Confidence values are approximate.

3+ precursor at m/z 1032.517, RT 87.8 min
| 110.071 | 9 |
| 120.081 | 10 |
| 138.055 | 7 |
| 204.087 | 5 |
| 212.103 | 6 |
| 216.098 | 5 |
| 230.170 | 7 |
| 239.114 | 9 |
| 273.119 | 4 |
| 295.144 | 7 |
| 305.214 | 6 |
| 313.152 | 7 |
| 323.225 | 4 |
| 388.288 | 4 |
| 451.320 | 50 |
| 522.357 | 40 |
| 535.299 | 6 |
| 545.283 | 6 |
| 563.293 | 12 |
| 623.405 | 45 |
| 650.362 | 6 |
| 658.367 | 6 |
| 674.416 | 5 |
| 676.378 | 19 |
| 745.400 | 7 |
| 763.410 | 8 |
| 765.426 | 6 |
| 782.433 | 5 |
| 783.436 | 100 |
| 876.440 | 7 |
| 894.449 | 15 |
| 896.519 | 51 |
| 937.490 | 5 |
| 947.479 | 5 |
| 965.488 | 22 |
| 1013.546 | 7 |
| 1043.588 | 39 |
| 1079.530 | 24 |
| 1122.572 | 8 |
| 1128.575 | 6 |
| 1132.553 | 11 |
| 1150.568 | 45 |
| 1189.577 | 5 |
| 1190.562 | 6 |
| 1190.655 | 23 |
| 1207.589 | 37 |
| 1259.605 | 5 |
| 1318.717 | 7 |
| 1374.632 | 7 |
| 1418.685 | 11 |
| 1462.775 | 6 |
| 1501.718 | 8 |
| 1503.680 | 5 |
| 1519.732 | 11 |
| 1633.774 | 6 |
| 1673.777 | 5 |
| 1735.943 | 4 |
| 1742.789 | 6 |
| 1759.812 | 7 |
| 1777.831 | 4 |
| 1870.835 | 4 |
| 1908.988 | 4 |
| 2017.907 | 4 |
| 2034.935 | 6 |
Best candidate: HTGPGILSMANAGPNTNGSQFFIC(+57.02)TAK(+304.21)
Confidence: 99%
Modifications: carbamidomethylation on C24 and a TMTpro tag on K27
Formula: C128[13C]7H212N36[15N]2O41S2
Share of listed intensity explained: 89%
Bond coverage: 20 of 26
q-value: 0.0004
Measured neutral mass: 3094.529 Da
Stretches of unproven order: H1-T2, G3-I6, P14-N15, G18-S19
Fragment ions:
- 110.071: imm(H)
- 120.081: imm(F)
- 212.103: internal PN
- 216.098: internal NT
- 239.114: b(2)
- 273.119: internal TNG
- 295.144: internal FF
- 305.214: tag ion
- 313.152: internal PNT
- 451.320: y(1)
- 522.357: y(2)
- 535.299: a(6)
- 545.283: b(6)-H2O
- 563.293: b(6)
- 623.405: y(3)
- 658.367: b(7)-H2O
- 676.378: b(7)
- 745.400: b(8)-H2O
- 763.410: b(8)
- 765.426: y(4)-H2O
- 783.436: y(4)
- 876.440: b(9)-H2O
- 894.449: b(9)
- 896.519: y(5)
- 937.490: a(10)
- 947.479: b(10)-H2O
- 965.488: b(10)
- 1043.588: y(6)
- 1079.530: b(11)
- 1122.572: a(12)
- 1132.553: b(12)-H2O
- 1150.568: b(12)
- 1189.577: b(13)-H2O
- 1190.562: b(13)-NH3
- 1190.655: y(7)
- 1207.589: b(13)
- 1318.717: y(8)
- 1418.685: b(15)
- 1462.775: y(10)
- 1501.718: b(16)-H2O
- 1519.732: b(16)
- 1633.774: b(17)
- 1673.777: b(18)-NH3
- 1759.812: b(19)-H2O
- 1777.831: b(19)
- 2034.935: b(21)-H2O

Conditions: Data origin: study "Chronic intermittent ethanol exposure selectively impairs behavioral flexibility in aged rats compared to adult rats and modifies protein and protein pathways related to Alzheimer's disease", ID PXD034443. The material is from Rattus norvegicus. Proteins were digested with trypsin. Data were collected on Q Exactive HF.